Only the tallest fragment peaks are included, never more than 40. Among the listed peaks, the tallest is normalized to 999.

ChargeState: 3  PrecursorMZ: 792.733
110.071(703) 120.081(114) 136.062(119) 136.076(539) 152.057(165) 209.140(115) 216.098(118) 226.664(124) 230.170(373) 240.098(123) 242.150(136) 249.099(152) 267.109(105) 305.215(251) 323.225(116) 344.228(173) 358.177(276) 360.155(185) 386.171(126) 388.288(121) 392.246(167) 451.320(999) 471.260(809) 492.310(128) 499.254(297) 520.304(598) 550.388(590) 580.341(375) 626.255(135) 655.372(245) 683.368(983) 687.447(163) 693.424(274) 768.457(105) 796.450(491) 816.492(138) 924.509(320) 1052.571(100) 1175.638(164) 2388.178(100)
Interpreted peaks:
mz,ion
110.071,imm(H)
120.081,imm(F)
136.076,imm(Y)
242.150,int. LQ
249.099,int. EH-18
267.109,int. EH
305.215,cleaved tag
344.228,y3^2
360.155,int. PFD
392.246,b1
451.320,y1
492.310,a2
520.304,b2
550.388,y2
626.255,int. PFDEH
655.372,a3
683.368,b3
687.447,y3
768.457,a4
796.450,b4
816.492,y4
924.509,b5
1052.571,b6
1175.638,y7
Best match: [TMTpro]-SQYLQQC[Methylthio]PFDEHVK[TMTpro]
Confidence in the match: 99%
Mods: a TMTpro tag on the N-terminus, methylthio (MMTS) blocking on C7 and a TMTpro tag on K14
Molecular formula: C93[13C]14H164N22[15N]4O30S2
Calculated monoisotopic mass: 2375.1899 Da
Share of listed intensity explained: 68%
Cleavages seen: 11 of 13
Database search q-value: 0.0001
Precursor neutral mass: 2375.177 Da
Cleavage: one end was not made by the enzyme
Order not shown by the fragments: P8-D10

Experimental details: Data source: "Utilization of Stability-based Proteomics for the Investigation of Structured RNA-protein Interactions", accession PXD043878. Sample from Homo sapiens. The sample: strain: LNCaP; material: nuclear lysate. The protease here was trypsin. The mass spectrometer used was Orbitrap Exploris 480, with HCD as the fragmentation method.